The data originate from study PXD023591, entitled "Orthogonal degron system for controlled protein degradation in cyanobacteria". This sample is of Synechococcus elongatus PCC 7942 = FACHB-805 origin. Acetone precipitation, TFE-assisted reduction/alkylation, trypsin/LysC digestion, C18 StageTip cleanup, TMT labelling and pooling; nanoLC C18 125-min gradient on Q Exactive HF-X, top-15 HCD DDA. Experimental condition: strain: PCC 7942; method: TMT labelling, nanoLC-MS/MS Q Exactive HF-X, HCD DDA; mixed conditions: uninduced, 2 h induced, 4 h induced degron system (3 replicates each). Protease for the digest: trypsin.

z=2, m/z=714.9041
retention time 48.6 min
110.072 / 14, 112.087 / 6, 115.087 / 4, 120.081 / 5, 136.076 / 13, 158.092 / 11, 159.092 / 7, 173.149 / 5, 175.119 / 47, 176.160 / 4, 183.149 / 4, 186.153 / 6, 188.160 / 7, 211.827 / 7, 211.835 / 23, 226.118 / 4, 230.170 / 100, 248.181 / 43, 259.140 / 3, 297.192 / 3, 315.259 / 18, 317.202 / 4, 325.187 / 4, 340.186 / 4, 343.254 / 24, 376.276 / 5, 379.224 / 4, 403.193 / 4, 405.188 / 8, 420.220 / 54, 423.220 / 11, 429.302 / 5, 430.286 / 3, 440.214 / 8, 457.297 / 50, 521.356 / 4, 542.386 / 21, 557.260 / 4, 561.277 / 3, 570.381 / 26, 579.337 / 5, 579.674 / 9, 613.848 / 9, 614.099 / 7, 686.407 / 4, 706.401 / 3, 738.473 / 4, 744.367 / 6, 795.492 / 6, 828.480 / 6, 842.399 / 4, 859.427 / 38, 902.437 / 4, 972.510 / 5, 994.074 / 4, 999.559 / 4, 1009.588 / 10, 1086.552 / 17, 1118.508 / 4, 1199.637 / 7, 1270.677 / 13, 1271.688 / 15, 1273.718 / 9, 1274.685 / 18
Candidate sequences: {"[TMT6plex]-INIPAGVDSGTR": "99%"}
Elemental formula: C58[13C]4H106N17[15N]O20 | Calculated mass: 1427.7935 Da | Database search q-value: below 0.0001 | Protein match: Chaperone protein DnaJ (dnaJ, Q5N0G1) | Position in protein: 222-233 | Organism: Synechococcus sp.
Identified fragments:
- 112.087: immonium R-NH3
- 158.092: y1-NH3+
- 175.119: y1+
- 226.118: int(PAG)
- 230.170: cleaved tag
- 259.140: y2-NH3+
- 315.259: a1+
- 325.187: int(NIP)
- 343.254: b1+
- 403.193: y4-NH3+
- 420.220: y4+
- 429.302: a2+
- 440.214: int(PAGVD)
- 457.297: b2+
- 542.386: a3+
- 570.381: b3+
- 738.473: b5+
- 744.367: y8-H2O+
- 795.492: b6+
- 842.399: y9-NH3+
- 859.427: y9+
- 972.510: y10+
- 1009.588: b8+
- 1086.552: y11+